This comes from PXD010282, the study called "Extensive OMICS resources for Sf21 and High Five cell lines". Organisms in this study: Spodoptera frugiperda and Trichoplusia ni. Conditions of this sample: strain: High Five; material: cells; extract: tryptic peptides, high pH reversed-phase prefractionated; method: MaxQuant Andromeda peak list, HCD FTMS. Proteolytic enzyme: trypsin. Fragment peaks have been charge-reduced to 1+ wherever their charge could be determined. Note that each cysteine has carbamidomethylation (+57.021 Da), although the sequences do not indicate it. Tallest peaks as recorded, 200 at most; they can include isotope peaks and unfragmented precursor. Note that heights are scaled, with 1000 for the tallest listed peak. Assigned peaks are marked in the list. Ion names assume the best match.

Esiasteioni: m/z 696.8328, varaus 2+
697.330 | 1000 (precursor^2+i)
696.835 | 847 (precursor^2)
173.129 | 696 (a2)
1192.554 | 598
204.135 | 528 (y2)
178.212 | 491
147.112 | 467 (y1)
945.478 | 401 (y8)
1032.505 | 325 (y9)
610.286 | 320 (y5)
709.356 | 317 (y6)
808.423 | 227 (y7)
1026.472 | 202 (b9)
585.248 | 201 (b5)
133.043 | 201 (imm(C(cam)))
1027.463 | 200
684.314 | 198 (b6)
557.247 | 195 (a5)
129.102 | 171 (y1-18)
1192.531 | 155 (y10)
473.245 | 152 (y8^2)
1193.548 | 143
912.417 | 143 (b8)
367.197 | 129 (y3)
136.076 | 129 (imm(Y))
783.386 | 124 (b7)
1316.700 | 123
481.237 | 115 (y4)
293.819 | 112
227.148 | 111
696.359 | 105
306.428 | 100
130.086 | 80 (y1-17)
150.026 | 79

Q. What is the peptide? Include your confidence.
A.
#1 SLCSHVVENYGK [secure, 99%]